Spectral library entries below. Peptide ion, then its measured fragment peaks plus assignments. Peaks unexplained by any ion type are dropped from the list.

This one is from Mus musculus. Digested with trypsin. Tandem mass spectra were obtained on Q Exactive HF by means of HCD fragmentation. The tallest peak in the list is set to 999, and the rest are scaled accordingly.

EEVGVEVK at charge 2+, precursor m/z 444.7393
102.0555 312 [a1]
129.1023 999 [y1-H2O]
130.0865 595 [y1-NH3]
147.1129 796 [y1]
231.0977 211 [a2]
241.0817 202 [b2-H2O]
246.1814 333 [y2]
259.0930 214 [b2]
286.1390 243 [EVG internal]
340.1501 98 [b3-H2O]
357.2142 303 [y3-H2O]
375.2218 231 [y3]
385.2077 173 [EVGV internal]
397.1724 125 [b4-H2O]
474.2921 123 [y4]
531.3146 998 [y5]
630.3848 368 [y6]
Certainty: 99%